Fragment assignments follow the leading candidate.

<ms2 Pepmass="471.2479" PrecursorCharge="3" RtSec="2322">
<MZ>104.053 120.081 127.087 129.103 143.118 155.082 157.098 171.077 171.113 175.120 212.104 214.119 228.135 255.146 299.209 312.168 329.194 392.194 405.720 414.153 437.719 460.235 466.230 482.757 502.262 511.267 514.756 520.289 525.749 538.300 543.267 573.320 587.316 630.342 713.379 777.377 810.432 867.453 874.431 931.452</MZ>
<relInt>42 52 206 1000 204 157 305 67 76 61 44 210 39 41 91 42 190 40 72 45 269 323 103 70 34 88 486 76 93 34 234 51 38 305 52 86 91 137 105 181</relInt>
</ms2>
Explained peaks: 175.120 y1 +R, 329.194 y3 +GP, 460.235 y4 +M, 573.320 y5 +L, 630.342 y6 +G, 777.377 y7 +M[+15.9949], 874.431 y8 +P, 437.719 y8^2+, 931.452 y9 +G, 466.230 y9^2+, 514.756 y10^2+ +P, 543.267 y11^2+ +G, 157.098 b2 +GV, 214.119 b3 +G, 538.300 b7, 255.146 y2-NH3, 312.168 y3-NH3, 713.379 y7-CH4SO, 810.432 y8-CH4SO, 405.720 y8-CH4SO^2+, 867.453 y9-CH4SO, 482.757 y10-CH4SO^2+, 511.267 y11-CH4SO^2+, 520.289 b7-H2O, 129.103 a2, 127.087 int GP-CO, 143.118 int GL-CO, 155.082 int GP, 171.113 int GL, 212.104 int GPG, 228.135 int GLG, 104.053 imm. M
Top candidate: GVGLGPGPM[+15.9949]GLMGPR
How sure: secure
Mods: oxidation on M9; Calculated mass: 1410.7112 Da; Precursor error: +7.6 ppm; Intensity explained: 92%; Bonds covered: 12 of 14; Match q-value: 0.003; Protein: Collagen type I alpha 2 chain (COL1A2, A0A8C8XMR9); Residues: 86-100; Observed mass: 1410.722 Da; Order taken from the database: G1-V2, G13-P14

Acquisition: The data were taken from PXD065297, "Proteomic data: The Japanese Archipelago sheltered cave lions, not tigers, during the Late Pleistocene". The sample: organism: Panthera leo; material: bone; setting: modern museum specimen; extract: ammonium bicarbonate extraction, trypsin digestion. Proteins were cut into peptides with trypsin. These are HCD spectra acquired on Orbitrap Exploris 480.